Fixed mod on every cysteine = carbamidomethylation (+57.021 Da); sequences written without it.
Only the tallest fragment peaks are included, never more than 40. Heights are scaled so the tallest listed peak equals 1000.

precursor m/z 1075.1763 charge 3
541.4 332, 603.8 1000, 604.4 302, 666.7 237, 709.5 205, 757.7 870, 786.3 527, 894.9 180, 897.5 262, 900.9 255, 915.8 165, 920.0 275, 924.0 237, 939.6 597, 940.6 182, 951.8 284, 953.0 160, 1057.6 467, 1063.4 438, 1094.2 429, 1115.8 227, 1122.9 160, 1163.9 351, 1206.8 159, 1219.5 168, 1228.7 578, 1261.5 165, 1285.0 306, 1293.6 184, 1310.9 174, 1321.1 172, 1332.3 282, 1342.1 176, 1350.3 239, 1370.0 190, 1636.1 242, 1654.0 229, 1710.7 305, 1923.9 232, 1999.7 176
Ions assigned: {"541.4": "y5", "939.6": "y11", "1206.8": "y14", "757.7": "y17++", "786.3": "y18++", "900.9": "y20++", "1163.9": "y24++", "1285.0": "y26++", "897.5": "b8", "1710.7": "b15", "953.0": "b17++", "1094.2": "b21-H3PO4++", "1122.9": "b22-H3PO4++", "1219.5": "b24-H2O++ or y25-H2O++", "1228.7": "y25++ or b24++", "1342.1": "b27++ or b28-H3PO4++", "940.6": "y11 M+1"}
Best hit: QQILTALEEDS[Phospho]DDDGPPIGPIGGGGGLPTPAR - high, 85%
Modified residues: phosphorylation on S11 | Theoretical neutral mass: 3222.5082 Da

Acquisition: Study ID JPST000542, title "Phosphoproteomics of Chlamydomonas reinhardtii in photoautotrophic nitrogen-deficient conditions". Recorded for this sample: organism: Chlamydomonas reinhardtii; material: cells; genotype: wild type; medium: photoautotrophic, nitrogen-deficient, air with 5% CO2. Digestion of the proteins employed trypsin. Run on LTQ Orbitrap. The fragment scans are low resolution (about ±0.5 m/z).